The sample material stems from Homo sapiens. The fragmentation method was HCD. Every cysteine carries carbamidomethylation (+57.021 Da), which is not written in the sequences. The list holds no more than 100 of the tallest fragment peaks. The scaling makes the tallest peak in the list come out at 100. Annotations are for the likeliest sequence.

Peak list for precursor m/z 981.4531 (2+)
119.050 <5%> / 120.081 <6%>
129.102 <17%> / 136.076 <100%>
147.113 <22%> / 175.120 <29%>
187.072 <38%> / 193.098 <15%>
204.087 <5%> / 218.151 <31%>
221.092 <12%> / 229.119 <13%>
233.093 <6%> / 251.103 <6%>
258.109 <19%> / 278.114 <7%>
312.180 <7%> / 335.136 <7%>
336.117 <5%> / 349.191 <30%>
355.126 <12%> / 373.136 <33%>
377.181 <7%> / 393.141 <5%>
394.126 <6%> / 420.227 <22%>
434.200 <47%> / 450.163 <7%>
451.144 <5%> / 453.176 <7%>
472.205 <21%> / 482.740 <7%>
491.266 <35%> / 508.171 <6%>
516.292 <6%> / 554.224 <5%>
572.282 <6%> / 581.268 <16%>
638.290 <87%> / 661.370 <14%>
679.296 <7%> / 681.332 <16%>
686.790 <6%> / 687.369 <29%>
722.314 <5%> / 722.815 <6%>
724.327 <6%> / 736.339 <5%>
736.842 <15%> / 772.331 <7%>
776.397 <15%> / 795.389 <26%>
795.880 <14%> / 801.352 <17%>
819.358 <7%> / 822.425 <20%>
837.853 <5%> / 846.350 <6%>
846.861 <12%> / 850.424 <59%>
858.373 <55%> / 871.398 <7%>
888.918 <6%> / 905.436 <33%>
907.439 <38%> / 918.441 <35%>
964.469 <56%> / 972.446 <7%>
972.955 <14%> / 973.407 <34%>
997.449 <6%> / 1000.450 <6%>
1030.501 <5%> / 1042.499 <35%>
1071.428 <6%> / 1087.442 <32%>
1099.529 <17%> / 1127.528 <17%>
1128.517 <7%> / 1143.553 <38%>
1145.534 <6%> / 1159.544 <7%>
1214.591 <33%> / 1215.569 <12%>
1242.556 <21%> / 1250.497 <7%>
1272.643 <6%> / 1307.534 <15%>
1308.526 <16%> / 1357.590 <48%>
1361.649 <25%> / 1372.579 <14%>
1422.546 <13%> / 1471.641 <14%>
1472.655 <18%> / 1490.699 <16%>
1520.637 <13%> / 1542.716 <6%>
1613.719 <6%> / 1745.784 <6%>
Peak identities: 147.113 = y1 +K, 218.151 = y2 +A, 349.191 = y3 +M, 420.227 = y4 +A, 491.266 = y5 +A, 661.370 = y7 +AV, 776.397 = y8 +D, 905.436 = y9 +E, 1042.499 = y10 +H, 1143.553 = y11 +T, 572.282 = y11++, 1214.591 = y12 +A, 1361.649 = y13 +F, 681.332 = y13++, 1490.699 = y14 +E, 795.389 = y15++ +V, 187.072 = b2 +GE, 258.109 = b3 +A, 373.136 = b4 +D, 472.205 = b5 +V, 819.358 = b8 +EFA, 1372.579 = b13, 686.790 = b13++, 1471.641 = b14 +V, 1613.719 = b16 +AA, 129.102 = y1-H2O, 736.842 = y14-H2O++, 355.126 = b4-H2O, 801.352 = b8-H2O, 972.446 = prec-H2O++, 453.176 = internal HEDA, 120.081 = Imm-F, 972.955 = prec-H2O++ iso1, 1472.655 = b14 iso1
Call: GEADVEFATHEDAVAAMAK (confidence 99%)
Calculated monoisotopic mass: 1960.8837 Da
Precursor error: +4.1 ppm
From protein: Heterogeneous nuclear ribonucleoprotein H2 (HNRNPH2, P55795)
Protein positions: 329-347
Measured neutral mass: 1960.892 Da